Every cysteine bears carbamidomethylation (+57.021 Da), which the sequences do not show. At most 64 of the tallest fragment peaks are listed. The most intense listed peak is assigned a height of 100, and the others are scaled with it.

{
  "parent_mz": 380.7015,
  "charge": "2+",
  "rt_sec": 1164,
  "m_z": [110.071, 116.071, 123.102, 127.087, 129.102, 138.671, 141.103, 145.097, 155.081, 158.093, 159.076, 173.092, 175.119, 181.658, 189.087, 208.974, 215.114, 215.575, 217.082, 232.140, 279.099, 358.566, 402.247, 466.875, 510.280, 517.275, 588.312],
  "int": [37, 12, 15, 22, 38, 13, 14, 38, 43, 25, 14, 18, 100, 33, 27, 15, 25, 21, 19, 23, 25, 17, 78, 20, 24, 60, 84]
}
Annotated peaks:
ion	m/z
y1 +R	175.12
y2 +G	232.14
y4 +AV	402.25
y5 +D	517.28
y6 +A	588.31
b2 +AT	173.09
y1-NH3	158.09
y2-NH3	215.11
b2-H2O	155.08
a2	145.10
First choice: ATADAVGR
Chance of being right: 0.99
Other possibilities: none in contention
Modified residues: none | Molecular formula: C30H53N11O12 | Monoisotopic mass: 759.3875 Da | Matched intensity: 57% | Organism: Mycobacterium tuberculosis | Measured neutral mass: 759.388 Da | Residues whose order the peaks leave open: A1-T2, A5-V6

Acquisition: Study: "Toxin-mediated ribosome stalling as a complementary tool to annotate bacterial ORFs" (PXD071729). organism=Mycobacterium tuberculosis H37Rv. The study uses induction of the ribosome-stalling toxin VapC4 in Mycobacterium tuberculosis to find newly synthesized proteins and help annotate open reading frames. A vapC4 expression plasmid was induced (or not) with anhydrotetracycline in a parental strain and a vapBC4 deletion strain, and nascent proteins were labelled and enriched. Protein digestion was performed with trypsin. The spectra were recorded on Orbitrap Eclipse.